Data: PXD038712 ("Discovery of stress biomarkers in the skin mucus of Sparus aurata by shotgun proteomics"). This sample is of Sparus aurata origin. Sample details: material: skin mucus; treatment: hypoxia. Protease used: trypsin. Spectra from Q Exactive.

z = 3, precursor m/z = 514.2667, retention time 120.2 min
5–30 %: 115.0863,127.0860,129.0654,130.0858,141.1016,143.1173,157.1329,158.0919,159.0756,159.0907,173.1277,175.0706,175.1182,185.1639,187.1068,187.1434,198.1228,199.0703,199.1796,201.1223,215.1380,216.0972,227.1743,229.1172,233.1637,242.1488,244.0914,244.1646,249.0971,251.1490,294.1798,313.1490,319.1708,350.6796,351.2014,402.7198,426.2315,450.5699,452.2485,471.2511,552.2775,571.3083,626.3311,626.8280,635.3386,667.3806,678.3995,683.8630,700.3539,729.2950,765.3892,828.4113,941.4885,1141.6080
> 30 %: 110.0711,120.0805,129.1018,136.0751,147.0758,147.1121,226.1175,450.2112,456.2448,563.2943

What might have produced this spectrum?
SSPQSLLQHLMGSR
Estimated probability: 99%

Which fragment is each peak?
175.1182 -> y1; 319.1708 -> y3; 450.2112 -> y4; 563.2943 -> y5; 700.3539 -> y6; 350.6796 -> y6++; 828.4113 -> y7; 941.4885 -> y8; 471.2511 -> y8++; 1141.6080 -> y10; 571.3083 -> y10++; 635.3386 -> y11++; 683.8630 -> y12++; 456.2448 -> y12+++; 175.0706 -> b2; 158.0919 -> y1-NH3; 626.3311 -> y11-H2O++; 626.8280 -> y11-NH3++; 147.0758 -> a2; 313.1490 -> int(SPQ); 426.2315 -> int(PQSL); 110.0711 -> imm(H)